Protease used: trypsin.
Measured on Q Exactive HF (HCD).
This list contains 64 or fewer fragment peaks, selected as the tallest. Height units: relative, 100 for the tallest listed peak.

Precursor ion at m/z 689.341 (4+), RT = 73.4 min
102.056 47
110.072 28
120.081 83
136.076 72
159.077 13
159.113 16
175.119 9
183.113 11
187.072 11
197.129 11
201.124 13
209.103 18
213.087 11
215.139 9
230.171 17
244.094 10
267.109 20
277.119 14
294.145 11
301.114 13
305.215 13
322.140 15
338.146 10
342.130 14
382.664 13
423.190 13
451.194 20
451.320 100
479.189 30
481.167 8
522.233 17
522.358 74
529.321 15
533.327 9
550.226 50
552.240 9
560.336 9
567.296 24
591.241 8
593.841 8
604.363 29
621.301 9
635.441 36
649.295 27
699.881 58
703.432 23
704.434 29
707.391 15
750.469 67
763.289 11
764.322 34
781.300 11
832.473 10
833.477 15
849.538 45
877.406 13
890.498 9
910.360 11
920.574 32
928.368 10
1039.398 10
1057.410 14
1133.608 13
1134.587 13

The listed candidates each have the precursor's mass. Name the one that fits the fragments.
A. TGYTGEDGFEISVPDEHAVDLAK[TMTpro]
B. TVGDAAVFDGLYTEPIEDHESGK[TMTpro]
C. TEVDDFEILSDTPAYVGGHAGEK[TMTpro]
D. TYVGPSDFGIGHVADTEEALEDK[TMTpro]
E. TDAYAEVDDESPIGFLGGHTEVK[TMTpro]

Answer A: TGYTGEDGFEISVPDEHAVDLAK[TMTpro].

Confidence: very strong
Labelled peaks: 102.056 = immonium E, 110.072 = immonium H, 120.081 = immonium F, 136.076 = immonium Y, 159.077 = b2, 183.113 = int IS-H2O, 187.072 = int GE, 197.129 = int VP, 201.124 = int IS, 209.103 = int HA, 213.087 = int PD, 267.109 = int EH, 277.119 = int FE, 294.145 = a3, 305.215 = intact tag, 322.140 = b3, 338.146 = int EHA, 342.130 = int PDE, 423.190 = b4, 451.320 = y1, 479.189 = int PDEH, 522.358 = y2, 529.321 = y7++, 550.226 = int PDEHA, 591.241 = b6-H2O, 593.841 = y8++, 635.441 = y3, 649.295 = int PDEHAV, 699.881 = y10++, 750.469 = y4, 763.289 = b8-H2O, 781.300 = b8, 849.538 = y5, 910.360 = b9-H2O, 920.574 = y6, 928.368 = b9, 1039.398 = b10-H2O, 1057.410 = b10